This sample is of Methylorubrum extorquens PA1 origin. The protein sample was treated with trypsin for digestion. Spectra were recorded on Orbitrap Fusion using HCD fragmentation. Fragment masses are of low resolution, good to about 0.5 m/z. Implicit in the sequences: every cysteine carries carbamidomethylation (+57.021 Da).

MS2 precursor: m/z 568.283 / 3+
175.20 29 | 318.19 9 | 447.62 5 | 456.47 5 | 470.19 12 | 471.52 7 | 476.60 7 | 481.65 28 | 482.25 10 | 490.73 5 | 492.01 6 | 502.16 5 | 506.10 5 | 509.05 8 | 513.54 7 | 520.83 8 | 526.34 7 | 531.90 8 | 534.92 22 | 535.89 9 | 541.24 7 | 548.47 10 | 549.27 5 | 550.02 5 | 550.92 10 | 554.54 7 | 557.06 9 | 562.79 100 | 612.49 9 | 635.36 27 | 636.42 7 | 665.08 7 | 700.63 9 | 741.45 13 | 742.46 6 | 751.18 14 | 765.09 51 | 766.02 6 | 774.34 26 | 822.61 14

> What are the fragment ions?
175.20 → y1+ +R
635.36 → y5+
318.19 → y5++
481.65 → y8++ +NGR
470.19 → b4+
541.24 → b5+ +A
612.49 → b6+ +A
741.45 → b7+ +E
534.92 → b10++ +NGR
665.08 → b12++ +PY
700.63 → b13++ +A
765.09 → b14++ +E
774.34 → y14++ or y6-NH3+
636.42 → y5+ M+1
742.46 → b7+ M+1

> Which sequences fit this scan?
RAQNAAENGRPYAER
ID confidence: near certain

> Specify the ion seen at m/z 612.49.
Ion: b6+. m/z: 612.49. Corresponds to the first 6 residues (RAQNAA), charge 1+.